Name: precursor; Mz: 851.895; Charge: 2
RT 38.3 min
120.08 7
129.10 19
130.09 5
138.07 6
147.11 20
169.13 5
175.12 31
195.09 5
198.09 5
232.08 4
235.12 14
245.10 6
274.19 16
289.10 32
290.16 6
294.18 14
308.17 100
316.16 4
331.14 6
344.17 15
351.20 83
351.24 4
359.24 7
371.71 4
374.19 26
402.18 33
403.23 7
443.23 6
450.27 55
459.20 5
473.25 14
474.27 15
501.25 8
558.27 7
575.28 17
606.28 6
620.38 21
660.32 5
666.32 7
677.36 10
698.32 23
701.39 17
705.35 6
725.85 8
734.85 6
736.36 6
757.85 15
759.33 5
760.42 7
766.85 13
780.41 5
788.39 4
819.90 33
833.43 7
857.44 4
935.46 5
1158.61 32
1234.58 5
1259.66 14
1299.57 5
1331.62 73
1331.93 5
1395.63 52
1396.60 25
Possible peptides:
1) IGHPSEM(ox)FNVGDEVR (0.99)
Modified residues: oxidation on M7
Calculated mass: 1701.7781 Da
Explained intensity: 41%
Bonds covered: 9 of 14
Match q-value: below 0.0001
Protein: Small ribosomal subunit protein bS1 (rpsA, Q1D5U8)
Precursor neutral mass: 1701.775 Da
Stretches of unproven order: I1-G2, P4-S5, E6-M7, N9-V10, G11-D12
Peak identities:
b3	308.17
y12-CH4SO	1331.62
y12	1395.63
parent-CH4SO²⁺	819.90
y1	175.12
y12²⁺	698.32
y5	575.28
y2	274.19
y13-H2O²⁺	757.85
y13²⁺	766.85
y3	403.23
y12-CH4SO²⁺	666.32
immonium F	120.08
y13-CH4SO²⁺	734.85
b3-H2O	290.16
y10²⁺	606.28
y8	935.46
y7	788.39

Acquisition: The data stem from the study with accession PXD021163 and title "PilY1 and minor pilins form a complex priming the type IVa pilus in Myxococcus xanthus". Taxonomy: Myxococcus xanthus DK 1622. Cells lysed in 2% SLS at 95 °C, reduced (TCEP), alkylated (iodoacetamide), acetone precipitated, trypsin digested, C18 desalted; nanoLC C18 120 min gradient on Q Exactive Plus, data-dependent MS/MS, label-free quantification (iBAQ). Conditions of this sample: strain: DK1622 derivative. The enzyme used for digestion was trypsin.